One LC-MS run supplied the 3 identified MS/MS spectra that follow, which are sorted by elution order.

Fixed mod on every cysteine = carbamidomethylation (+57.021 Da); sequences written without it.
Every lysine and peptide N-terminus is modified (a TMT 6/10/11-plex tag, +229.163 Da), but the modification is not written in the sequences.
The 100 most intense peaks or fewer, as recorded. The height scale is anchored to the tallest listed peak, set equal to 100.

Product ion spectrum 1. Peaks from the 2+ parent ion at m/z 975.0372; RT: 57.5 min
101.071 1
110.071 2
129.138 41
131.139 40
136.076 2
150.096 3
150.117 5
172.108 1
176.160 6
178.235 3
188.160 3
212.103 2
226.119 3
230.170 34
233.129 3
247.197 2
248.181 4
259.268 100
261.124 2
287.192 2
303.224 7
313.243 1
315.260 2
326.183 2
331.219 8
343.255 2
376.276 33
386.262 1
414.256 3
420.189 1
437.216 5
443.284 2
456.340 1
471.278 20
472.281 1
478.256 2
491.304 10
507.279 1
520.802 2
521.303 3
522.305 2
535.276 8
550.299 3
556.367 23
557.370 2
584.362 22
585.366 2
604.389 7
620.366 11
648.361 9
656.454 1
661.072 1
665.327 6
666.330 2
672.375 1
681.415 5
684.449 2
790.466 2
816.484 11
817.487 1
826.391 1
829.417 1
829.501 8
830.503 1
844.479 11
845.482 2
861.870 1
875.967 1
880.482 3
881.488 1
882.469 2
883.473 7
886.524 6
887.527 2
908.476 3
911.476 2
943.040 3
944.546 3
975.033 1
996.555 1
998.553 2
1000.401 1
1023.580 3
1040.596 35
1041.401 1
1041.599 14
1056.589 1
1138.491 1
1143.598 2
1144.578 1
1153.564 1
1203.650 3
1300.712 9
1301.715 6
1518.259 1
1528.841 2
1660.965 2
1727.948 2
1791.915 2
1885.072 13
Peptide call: TM[Oxidation]GLPYPGGPQIDK selected as M+1
Match probability: 0.99
Lower-ranked matches: -
Cleavages seen: 11 of 13
Protein's organism: Bacillus subtilis
Assigned peaks:
ion	m/z
immonium Q	101.071
tag reporter	129.138
tag reporter	131.139
immonium Y	136.076
int. PGG	212.103
cleaved tag	230.170
a1	303.224
b1	331.219
y1	376.276
b2-64	414.256
int. PGGPQ	437.216
b3-64	471.278
b3-64 iso1	472.281
b2	478.256
y2	491.304
a3	507.279
y8^2	520.802
y8^2 iso1	521.303
b3	535.276
int. PGGPQI	550.299
b4-64	584.362
b4-64 iso1	585.366
y3	604.389
a4	620.366
b4	648.361
b5-64	681.415
y5	829.501
y5 iso1	830.503
b6-64	844.479
b6-64 iso1	845.482
a6	880.482
a6 iso1	881.488
y6	886.524
y6 iso1	887.527
b6	908.476
b8-64	998.553
y8	1040.596
y8 iso1	1041.599
y9	1203.650
y10	1300.712
y10 iso1	1301.715

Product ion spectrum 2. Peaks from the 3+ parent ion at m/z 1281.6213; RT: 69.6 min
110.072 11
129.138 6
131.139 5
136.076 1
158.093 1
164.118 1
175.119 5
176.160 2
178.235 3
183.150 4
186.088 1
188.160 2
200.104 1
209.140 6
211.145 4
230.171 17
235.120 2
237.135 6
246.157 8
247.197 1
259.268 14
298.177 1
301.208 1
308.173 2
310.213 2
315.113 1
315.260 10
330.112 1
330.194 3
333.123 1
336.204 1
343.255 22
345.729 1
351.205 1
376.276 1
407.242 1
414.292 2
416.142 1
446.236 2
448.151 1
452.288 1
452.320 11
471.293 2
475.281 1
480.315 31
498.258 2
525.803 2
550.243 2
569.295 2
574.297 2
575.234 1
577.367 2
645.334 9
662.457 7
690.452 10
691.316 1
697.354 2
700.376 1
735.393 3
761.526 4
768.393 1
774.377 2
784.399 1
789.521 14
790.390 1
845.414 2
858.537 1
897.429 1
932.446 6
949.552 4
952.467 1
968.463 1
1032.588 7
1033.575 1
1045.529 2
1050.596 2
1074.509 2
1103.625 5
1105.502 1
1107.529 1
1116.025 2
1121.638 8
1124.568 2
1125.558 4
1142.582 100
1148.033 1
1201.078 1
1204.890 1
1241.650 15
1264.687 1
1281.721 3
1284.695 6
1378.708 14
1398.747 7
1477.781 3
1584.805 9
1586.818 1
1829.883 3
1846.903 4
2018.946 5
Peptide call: LHPLVCTAYNADFDGDQM[Oxidation]AVHVPLSAEAQAEAR selected as M+1
Match probability: 0.85
Lower-ranked matches: LHPLVCTAYNADFDGDQ[Deamidated]M[Oxidation]AVHVPLSAEAQAEAR (confidence 0.10)
Either deamidation, or the instrument picked a heavier isotope.
Cleavages seen: 28 of 32
Protein's organism: Bacillus subtilis
Assigned peaks for the leading candidate:
ion	m/z
immonium H	110.072
tag reporter	129.138
tag reporter	131.139
immonium Y	136.076
y1-17	158.093
y1	175.119
int. PL-28	183.150
int. NA	186.088
int. AQ	200.104
int. VH-28	209.140
int. PL	211.145
cleaved tag	230.171
int. HP	235.120
int. VH	237.135
y2	246.157
int. PLS	298.177
int. AVH	308.173
int. PLV	310.213
int. CTA-18	315.113
a1	315.260
int. CTA	333.123
int. VHV	336.204
b1	343.255
b4^2	345.729
int. AVHV	407.242
int. DGDQ	416.142
y4	446.236
int. GDQM[Oxidation]	448.151
a2	452.320
b6^2	475.281
b2	480.315
int. PLSAE	498.258
b7^2	525.803
int. PLSAEA	569.295
y5	574.297
b3	577.367
y6	645.334
a4	662.457
b4	690.452
b11^2	735.393
a5	761.526
y7	774.377
b12-17^2	784.399
b5	789.521
y8	845.414
y9	932.446
b6	949.552
b15^2	952.467
b7-18	1032.588
y10	1045.529
b7	1050.596
b8-18	1103.625
b8	1121.638
y11-18	1124.568
y11-17	1125.558
y11	1142.582
y12	1241.650
b9	1284.695
y13	1378.708
b10	1398.747
y14	1477.781
b12	1584.805
b14-17	1829.883
b14	1846.903
b16	2018.946

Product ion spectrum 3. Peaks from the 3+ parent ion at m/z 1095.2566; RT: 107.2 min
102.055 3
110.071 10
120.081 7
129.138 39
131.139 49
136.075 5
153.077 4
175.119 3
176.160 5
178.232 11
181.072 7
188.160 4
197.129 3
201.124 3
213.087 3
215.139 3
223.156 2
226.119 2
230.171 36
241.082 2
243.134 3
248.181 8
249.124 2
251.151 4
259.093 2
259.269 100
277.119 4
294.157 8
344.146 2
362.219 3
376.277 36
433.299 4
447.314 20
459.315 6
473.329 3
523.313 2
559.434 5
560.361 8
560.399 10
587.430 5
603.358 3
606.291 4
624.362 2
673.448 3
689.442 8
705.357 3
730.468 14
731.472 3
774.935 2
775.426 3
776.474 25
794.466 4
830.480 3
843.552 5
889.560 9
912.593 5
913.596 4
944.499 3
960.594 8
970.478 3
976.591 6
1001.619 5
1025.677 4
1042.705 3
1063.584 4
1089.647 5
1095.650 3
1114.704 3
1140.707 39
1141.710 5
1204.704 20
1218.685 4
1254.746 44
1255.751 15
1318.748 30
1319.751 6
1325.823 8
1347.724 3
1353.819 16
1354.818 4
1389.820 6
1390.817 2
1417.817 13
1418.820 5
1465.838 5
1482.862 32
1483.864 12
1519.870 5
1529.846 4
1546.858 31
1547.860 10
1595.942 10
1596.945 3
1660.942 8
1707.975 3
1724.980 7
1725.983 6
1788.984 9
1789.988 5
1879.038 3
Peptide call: KM[Oxidation]LELDNVELEFEEEALSEIAK selected as M+1
Match probability: 0.99
Lower-ranked matches: -
Cleavages seen: 18 of 21
Protein's organism: Bacillus subtilis
Assigned peaks:
ion	m/z
immonium E	102.055
immonium F	120.081
tag reporter	129.138
tag reporter	131.139
cleaved tag	230.171
y1	376.277
y2	447.314
a1	559.434
y3	560.399
b1	587.430
y4	689.442
y5	776.474
b10^2	830.480
y6	889.560
b4-64	912.593
b4-64 iso1	913.596
y7	960.594
b4	976.591
b5-64	1025.677
y8	1089.647
b6-64	1140.707
b6-64 iso1	1141.710
b6	1204.704
y9	1218.685
b7-64	1254.746
b7-64 iso1	1255.751
b7	1318.748
b7 iso1	1319.751
y10	1347.724
b8-64	1353.819
b8-64 iso1	1354.818
a8	1389.820
a8 iso1	1390.817
b8	1417.817
b8 iso1	1418.820
b9-64	1482.862
b9-64 iso1	1483.864
b9-17	1529.846
b9	1546.858
b9 iso1	1547.860
b10-64	1595.942
b10-64 iso1	1596.945
b11-64	1724.980
b11-64 iso1	1725.983
b11	1788.984
b11 iso1	1789.988

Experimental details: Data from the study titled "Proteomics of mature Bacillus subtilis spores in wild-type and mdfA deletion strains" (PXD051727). The sample comes from Bacillus subtilis PY79. The protein sample was treated with trypsin for digestion. The spectra were recorded on Orbitrap Fusion.